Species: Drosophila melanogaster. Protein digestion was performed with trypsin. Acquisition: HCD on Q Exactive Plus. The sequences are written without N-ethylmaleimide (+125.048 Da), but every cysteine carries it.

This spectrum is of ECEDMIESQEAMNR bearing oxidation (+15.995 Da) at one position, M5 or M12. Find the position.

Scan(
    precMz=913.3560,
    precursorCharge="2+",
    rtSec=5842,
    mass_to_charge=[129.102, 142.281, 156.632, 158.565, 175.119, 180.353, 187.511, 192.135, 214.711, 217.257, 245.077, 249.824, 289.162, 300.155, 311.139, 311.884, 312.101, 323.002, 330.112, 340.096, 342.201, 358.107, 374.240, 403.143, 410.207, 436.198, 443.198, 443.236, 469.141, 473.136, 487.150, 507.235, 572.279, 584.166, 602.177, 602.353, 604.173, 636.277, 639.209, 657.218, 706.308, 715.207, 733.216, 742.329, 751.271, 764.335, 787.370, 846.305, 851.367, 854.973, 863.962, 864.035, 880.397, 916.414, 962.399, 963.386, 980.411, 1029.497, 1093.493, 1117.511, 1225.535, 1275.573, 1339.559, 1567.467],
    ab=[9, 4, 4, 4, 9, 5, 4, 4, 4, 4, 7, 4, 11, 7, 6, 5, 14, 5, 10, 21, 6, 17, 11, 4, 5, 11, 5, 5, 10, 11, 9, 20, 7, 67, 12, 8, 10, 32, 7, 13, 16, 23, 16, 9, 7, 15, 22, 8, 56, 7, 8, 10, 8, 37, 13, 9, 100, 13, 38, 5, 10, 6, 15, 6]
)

The site is M12, and the peptide is written ECEDMIESQEAM[+15.9949]NR. Supporting ion data: y7 at 851.367, y8 at 980.411 and y9 at 1093.493. Fit: M12, not M5.

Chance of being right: 0.99
Peak assignments:
ion	m/z
y1	175.119
int ED	245.077
y2	289.162
a2	330.112
b2-18	340.096
b2	358.107
y3	436.198
y4-64	443.236
b3-18	469.141
int CED	473.136
b3	487.150
y4	507.235
y5-64	572.279
b4-18	584.166
b4	602.177
int CEDM	604.173
y5	636.277
b5-18	715.207
b5	733.216
y6	764.335
y7-64	787.370
b6	846.305
y7	851.367
y8-64	916.414
y8-18	962.399
y8-17	963.386
y8	980.411
y9-64	1029.497
y9	1093.493
y11-64	1275.573
y11	1339.559